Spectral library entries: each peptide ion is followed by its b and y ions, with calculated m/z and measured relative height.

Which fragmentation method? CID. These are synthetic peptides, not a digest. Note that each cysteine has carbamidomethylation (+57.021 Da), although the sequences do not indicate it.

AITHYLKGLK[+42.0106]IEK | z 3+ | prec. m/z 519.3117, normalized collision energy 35
185.128 (3) b2
286.176 (1) b3
365.229 (2) y6^2+
389.239 (1) y3
423.235 (3) b4
429.276 (3) y7^2+
485.818 (3) y8^2+
499.295 (1) b9^2+
559.345 (4) y4
567.350 (6) y9^2+
584.348 (1) b10^2+
586.298 (2) b5
635.880 (7) y10^2+
640.890 (1) b11^2+
672.429 (1) y5
686.403 (100) y11^2+
699.382 (5) b6
705.411 (3) b12^2+
729.451 (9) y6
742.945 (4) y12^2+
827.477 (2) b7
857.545 (1) y7
970.630 (1) y8
1133.693 (2) y9

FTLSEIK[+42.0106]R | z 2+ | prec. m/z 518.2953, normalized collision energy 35
175.119 (9) y1
249.123 (36) b2
345.224 (20) y2
362.207 (4) b3
394.237 (34) y6^2+
431.239 (6) b7^2+
444.761 (6) y7^2+
449.239 (8) b4
458.309 (33) y3
578.282 (9) b5
587.351 (27) y4
674.383 (83) y5
691.366 (6) b6
787.467 (100) y6
861.472 (11) b7
888.515 (9) y7

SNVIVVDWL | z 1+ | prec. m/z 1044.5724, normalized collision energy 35
414.235 (3) b4
513.303 (13) b5
532.277 (1) y4
612.372 (16) b6
631.345 (5) y5
727.398 (15) b7
744.429 (3) y6
843.497 (1) y7
913.478 (100) b8

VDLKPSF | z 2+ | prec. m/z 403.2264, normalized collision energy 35
166.086 (5) y1
215.103 (46) b2
296.179 (1) y5^2+
328.187 (6) b3
350.171 (10) y3
456.282 (1) b4
478.266 (18) y4
591.350 (100) y5
640.366 (8) b6
706.377 (28) y6

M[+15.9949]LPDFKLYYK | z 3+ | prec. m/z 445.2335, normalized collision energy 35
261.127 (9) b2
431.247 (100) y6^2+
473.239 (17) y3
488.761 (1) y7^2+
537.287 (37) y8^2+
586.324 (3) y4
593.829 (4) y9^2+
594.294 (3) b9^2+

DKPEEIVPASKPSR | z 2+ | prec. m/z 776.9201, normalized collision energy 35
359.204 (5) y3
371.714 (1) y7^2+
470.225 (3) b4
487.299 (2) y4
542.311 (3) y10^2+
574.331 (3) y5
597.822 (1) b11^2+
599.267 (3) b5
606.833 (3) y11^2+
645.368 (3) y6
646.348 (3) b12^2+
655.359 (100) y12^2+
712.351 (11) b6
719.407 (49) y13^2+
742.421 (85) y7
811.420 (20) b7
841.489 (25) y8
954.573 (12) y9
1066.542 (2) b10
1083.616 (8) y10
1194.636 (4) b11
1212.658 (3) y11
1309.711 (16) y12

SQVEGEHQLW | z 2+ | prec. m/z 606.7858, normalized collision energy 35
205.097 (29) y1
216.098 (32) b2
315.166 (16) b3
318.181 (8) y2
384.170 (2) b7^2+
385.185 (1) y6^2+
444.209 (12) b4
446.240 (3) y3
448.199 (6) b8^2+
449.706 (2) y7^2+
499.241 (5) y8^2+
501.230 (2) b5
504.741 (43) b9^2+
563.270 (5) y9^2+
583.299 (28) y4
630.273 (5) b6
712.341 (5) y5
767.332 (4) b7
769.363 (35) y6
895.390 (16) b8
898.405 (42) y7
997.474 (54) y8
1008.474 (100) b9

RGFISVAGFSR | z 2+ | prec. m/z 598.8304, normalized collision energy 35
175.119 (14) y1
361.198 (10) b3
466.241 (14) y4
474.282 (19) b4
537.278 (29) y5
561.314 (24) b5
636.346 (24) y6
660.383 (43) b6
723.378 (48) y7
731.420 (52) b7
788.441 (71) b8
836.462 (29) y8
935.510 (57) b9
983.531 (33) y9
1022.542 (52) b10
1040.552 (100) y10

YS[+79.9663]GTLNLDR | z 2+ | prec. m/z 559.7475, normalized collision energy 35
175.119 (23) y1
259.140 (2) y4^2+
290.146 (51) y2
315.682 (1) y5^2+
331.069 (32) b2
388.090 (3) b3
394.717 (2) y7^2+
403.230 (50) y3
478.216 (6) y8^2+
489.138 (20) b4
517.273 (100) y4
602.222 (12) b5
630.357 (67) y5
716.265 (22) b6
731.405 (38) y6
788.426 (82) y7
829.349 (11) b7
944.376 (20) b8
955.424 (20) y8

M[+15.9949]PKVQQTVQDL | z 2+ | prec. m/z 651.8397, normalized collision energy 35
245.095 (1) b2
247.129 (4) y2
300.662 (2) b5^2+
373.190 (2) b3
375.187 (20) y3
415.215 (11) b7^2+
464.750 (11) b8^2+
472.259 (7) b4
474.256 (7) y4
528.779 (35) b9^2+
575.304 (10) y5
578.322 (6) y10^2+
586.292 (100) b10^2+
600.317 (12) b5
703.362 (7) y6
728.376 (16) b6
829.424 (13) b7
831.421 (5) y7
928.492 (66) b8
930.489 (4) y8
1056.551 (10) b9
1058.584 (3) y9

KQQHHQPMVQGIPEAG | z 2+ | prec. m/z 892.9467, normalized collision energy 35
373.172 (42) y4
486.256 (1) y5
522.278 (5) b4
543.277 (2) y6
621.812 (5) b10^2+
650.322 (10) b11^2+
659.337 (11) b5
671.336 (9) y7
706.864 (96) b12^2+
755.391 (4) b13^2+
764.870 (12) y14^2+
770.404 (7) y8
787.396 (35) b6
819.912 (33) b14^2+
855.431 (52) b15^2+
884.449 (6) b7
998.498 (24) y10
1015.489 (5) b8
1114.557 (20) b9
1126.556 (4) y11
1242.616 (12) b10
1263.615 (6) y12
1299.637 (3) b11
1400.674 (3) y13
1412.722 (100) b12
1509.774 (1) b13

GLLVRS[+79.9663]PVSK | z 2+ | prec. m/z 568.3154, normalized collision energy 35
171.113 (4) b2
234.145 (41) y2
284.197 (17) b3
299.136 (2) y5^2+
333.213 (3) y3
353.686 (2) b6^2+
377.186 (4) y6^2+
383.265 (5) b4
402.212 (3) b7^2+
426.721 (12) y7^2+
430.266 (100) y4
451.747 (5) b8^2+
483.263 (43) y8^2+
495.263 (15) b9^2+
539.366 (56) b5
597.264 (9) y5
706.365 (54) b6
753.365 (16) y6
803.418 (3) b7
852.434 (13) y7
902.486 (53) b8
965.518 (4) y8
989.518 (9) b9